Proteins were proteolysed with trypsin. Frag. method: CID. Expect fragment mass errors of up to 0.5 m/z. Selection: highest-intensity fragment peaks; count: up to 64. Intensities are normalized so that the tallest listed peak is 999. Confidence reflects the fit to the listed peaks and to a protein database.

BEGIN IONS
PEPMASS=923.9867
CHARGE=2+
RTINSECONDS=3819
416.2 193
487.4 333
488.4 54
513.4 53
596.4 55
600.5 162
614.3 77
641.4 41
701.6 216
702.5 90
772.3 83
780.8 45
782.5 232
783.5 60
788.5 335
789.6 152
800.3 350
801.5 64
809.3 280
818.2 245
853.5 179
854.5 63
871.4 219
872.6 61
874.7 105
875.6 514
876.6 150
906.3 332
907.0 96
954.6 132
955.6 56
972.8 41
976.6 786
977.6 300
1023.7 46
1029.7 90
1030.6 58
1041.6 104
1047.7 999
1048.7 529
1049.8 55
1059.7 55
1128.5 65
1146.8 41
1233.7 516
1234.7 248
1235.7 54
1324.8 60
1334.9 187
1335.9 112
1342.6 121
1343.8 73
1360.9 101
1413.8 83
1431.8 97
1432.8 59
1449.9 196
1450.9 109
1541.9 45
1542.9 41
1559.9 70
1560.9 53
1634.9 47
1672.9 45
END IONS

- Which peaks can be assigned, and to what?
  416.2 y4, 487.4 y5 +A, 600.5 y6 +I, 701.6 y7 +T, 788.5 y8 +S, 875.6 y9 +S, 976.6 y10 +T, 1047.7 y11 +A, 1233.7 y12 +W, 1334.9 y13 +T, 1449.9 y14 +D, 1634.9 y17 +GGA, 818.2 y17²⁺, 874.7 y18²⁺ +L, 513.4 b6, 614.3 b7 +T, 800.3 b8 +W, 871.4 b9 +A, 972.8 b10 +T, 1059.7 b11 +S, 1146.8 b12 +S, 1360.9 b14 +TI, 1431.8 b15 +A, 1672.9 b18 +GAI, 1029.7 y11-H2O, 809.3 y17-H2O²⁺, 596.4 b7-H2O, 782.5 b8-H2O, 853.5 b9-H2O, 954.6 b10-H2O, 1041.6 b11-H2O, 1128.5 b12-H2O, 1342.6 b14-H2O, 1413.8 b15-H2O, 1541.9 b17-H2O, 772.3 a8, 488.4 y5 13C, 702.5 y7 13C, 783.5 b8-H2O 13C, 789.6 y8 13C, 801.5 b8 13C, 854.5 b9-H2O 13C, 872.6 b9 13C, 876.6 y9 13C, 955.6 b10-H2O 13C, 977.6 y10 13C, 1048.7 y11 13C, 1234.7 y12 13C, 1335.9 y13 13C, 1343.8 b14-H2O 13C, 1450.9 y14 13C, 1542.9 b17-H2O 13C

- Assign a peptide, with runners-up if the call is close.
  1) VLGGADTWATSSTIAGAIR (confidence 99%)

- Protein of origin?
  Electron transfer flavoprotein small subunit (SAMN02745229_03519, A0A1M6DGJ7, Butyrivibrio fibrisolvens), residues 88 to 106.

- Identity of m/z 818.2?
  The signal at m/z 818.2 is annotated y17²⁺: the last 17 residues (GGADTWATSSTIAGAIR), charge 2+.